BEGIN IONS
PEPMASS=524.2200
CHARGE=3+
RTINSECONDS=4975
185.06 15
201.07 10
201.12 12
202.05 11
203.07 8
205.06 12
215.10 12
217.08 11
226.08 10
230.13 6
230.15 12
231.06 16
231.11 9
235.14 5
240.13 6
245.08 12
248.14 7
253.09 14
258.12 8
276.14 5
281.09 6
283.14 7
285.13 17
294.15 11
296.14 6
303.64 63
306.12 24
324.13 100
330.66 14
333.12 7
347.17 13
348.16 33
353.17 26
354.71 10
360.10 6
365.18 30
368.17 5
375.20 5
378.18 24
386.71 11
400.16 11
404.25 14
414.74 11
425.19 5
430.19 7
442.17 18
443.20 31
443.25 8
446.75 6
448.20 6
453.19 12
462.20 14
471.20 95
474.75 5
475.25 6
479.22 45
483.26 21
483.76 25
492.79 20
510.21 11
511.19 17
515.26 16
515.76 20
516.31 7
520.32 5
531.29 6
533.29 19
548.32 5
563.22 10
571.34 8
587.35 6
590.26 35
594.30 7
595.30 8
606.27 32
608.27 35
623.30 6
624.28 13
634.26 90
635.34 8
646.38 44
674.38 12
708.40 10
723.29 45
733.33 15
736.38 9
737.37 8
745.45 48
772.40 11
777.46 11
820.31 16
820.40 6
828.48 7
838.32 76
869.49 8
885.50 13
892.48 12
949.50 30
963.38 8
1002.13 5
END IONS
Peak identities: 296.14: a3, 306.12: b3-H2O, 324.13: b3, 347.17: y2-H2O, 348.16: y2-NH3, 360.10: int. DDE, 365.18: y2, 400.16: int. DHF, 443.20: a4, 448.20: int. HFY, 453.19: b4-H2O, 462.20: y3-NH3, 471.20: b4, 479.22: y3, 563.22: int. DHFY, 590.26: y4-H2O, 606.27: a5, 608.27: y4, 634.26: b5, 723.29: y5, 733.33: b6, 820.31: y6-H2O, 838.32: y6, 963.38: b8
Suggested sequence: ADHFYVDDENW(+31.99)K (prob. 0.90)
Calculated mass: 1569.6372 Da
Intensity explained: 45%
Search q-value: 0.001

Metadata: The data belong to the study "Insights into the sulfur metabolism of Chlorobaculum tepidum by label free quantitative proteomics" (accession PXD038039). Taxon: Chlorobaculum tepidum TLS. Recorded for this sample: material: whole cell lysate; time: 20 hours post incubation. Proteins were cut into peptides with trypsin. Fragmentation technique: HCD.